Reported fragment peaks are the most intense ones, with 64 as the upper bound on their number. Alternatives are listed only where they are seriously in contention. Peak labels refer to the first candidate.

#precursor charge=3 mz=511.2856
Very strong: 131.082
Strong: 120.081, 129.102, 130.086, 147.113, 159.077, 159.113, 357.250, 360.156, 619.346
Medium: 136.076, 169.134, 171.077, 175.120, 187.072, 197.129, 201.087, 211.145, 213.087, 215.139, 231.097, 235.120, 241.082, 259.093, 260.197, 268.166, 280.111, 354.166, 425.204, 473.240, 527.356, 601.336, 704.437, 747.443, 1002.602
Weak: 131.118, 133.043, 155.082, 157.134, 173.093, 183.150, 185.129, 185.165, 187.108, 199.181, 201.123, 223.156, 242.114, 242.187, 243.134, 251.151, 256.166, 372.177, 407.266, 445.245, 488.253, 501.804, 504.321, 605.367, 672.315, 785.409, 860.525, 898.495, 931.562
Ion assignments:
147.113,y1
260.197,y2
407.266,y3
619.346,y5
747.443,y6
860.525,y7
931.562,y8
1002.602,y9
501.804,y9^2
159.077,b2
672.315,b7
785.409,b8
129.102,y1-H2O
130.086,y1-NH3
242.187,y2-H2O
601.336,y5-H2O
131.082,a2
256.166,int LAA
354.166,int EEL-H2O
360.156,int PDF
372.177,int EEL
473.240,int PDFI
488.253,int KPDF
120.081,imm. F
Peptide: SAEELAALKPDFIK
How sure: firm
Mods: none | Calculated monoisotopic mass: 1530.8294 Da | Precursor mass error: +3.7 ppm | Matched intensity: 54% | Backbone bonds with an ion: 9 of 13 | Source protein: NeuB family protein (TDE_0960, Q73P39) | Observed mass: 1530.835 Da

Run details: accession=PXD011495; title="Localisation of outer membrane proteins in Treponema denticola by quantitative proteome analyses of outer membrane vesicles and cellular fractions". Source organism: Treponema denticola ATCC 35405. Experimental condition: strain: ATCC 35405. The digest was prepared with trypsin. How were the spectra acquired? On Q Exactive, using HCD.